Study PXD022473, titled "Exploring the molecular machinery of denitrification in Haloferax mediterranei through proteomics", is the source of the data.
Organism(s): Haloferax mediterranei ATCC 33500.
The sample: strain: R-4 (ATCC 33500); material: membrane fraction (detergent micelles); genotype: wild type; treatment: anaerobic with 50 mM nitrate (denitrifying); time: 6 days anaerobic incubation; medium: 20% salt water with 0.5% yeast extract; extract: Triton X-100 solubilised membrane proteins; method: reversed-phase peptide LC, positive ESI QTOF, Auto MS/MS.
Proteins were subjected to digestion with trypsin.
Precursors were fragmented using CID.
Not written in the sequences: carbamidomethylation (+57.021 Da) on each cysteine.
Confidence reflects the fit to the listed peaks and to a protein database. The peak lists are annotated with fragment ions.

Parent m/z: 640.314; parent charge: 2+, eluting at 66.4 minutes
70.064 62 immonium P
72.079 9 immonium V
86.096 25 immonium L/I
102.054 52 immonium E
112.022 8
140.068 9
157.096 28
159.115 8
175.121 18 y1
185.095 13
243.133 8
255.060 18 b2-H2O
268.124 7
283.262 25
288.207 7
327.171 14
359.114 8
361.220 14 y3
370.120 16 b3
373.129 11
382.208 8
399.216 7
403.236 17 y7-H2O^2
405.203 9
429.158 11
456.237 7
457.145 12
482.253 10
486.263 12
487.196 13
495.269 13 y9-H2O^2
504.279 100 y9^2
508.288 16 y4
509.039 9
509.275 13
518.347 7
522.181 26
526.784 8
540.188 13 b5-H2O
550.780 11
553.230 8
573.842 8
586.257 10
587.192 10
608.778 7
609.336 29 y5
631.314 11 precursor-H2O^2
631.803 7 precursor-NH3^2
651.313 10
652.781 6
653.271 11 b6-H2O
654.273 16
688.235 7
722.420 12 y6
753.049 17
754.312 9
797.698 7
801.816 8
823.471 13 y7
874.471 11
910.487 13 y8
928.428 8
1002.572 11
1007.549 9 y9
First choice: (fo)-DEPSTLTFSVR
Certainty: 0.85
Formula: C55H86N14O21; Calculated monoisotopic mass: 1278.6092 Da; Share of listed intensity explained: 51%; Cleavages seen: 8 of 10; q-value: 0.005